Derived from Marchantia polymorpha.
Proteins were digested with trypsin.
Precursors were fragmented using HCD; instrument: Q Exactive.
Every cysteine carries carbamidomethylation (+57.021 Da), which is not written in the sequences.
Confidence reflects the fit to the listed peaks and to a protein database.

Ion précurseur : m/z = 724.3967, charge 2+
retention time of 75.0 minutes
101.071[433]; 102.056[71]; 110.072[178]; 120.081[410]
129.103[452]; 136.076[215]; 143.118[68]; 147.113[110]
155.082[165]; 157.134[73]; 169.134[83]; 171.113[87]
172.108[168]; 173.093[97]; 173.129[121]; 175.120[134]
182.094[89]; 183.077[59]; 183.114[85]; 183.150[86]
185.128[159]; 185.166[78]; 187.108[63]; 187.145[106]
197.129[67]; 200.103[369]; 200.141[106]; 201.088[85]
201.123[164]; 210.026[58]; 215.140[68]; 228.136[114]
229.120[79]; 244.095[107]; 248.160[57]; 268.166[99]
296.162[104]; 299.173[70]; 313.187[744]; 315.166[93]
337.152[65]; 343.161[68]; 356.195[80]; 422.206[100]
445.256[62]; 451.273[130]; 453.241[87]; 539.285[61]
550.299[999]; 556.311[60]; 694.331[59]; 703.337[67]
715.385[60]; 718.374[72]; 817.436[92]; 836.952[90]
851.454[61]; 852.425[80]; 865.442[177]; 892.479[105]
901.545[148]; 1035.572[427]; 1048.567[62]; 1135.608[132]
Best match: QAISGVAASLPPHLS
Confidence in the match: 0.99
Modifications: none; Calculated mass: 1446.7831 Da; Error: -2.9 ppm; Intensity explained: 50%; Cleavages seen: 7 of 14; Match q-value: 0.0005; Order not shown by the fragments: Q1-A2, G5-V6, A7-L10, H13-S15
Fragment ions:
- 101.071: a1
- 110.072: immonium H
- 143.118: internal VA-CO
- 157.134: internal AI-CO
- 171.113: internal VA
- 172.108: a2
- 182.094: b2-H2O
- 183.077: b2-NH3
- 185.128: internal AI
- 200.103: b2
- 201.123: y2-H2O
- 228.136: internal GVA
- 296.162: b3-NH3
- 299.173: internal GVAA
- 313.187: b3
- 315.166: internal SGVA
- 356.195: y3
- 445.256: internal LPPH
- 453.241: y4
- 539.285: b6-NH3
- 550.299: y5
- 556.311: b6
- 715.385: precursor-H2O++
- 892.479: y9
- 1048.567: y11
- 1135.608: y12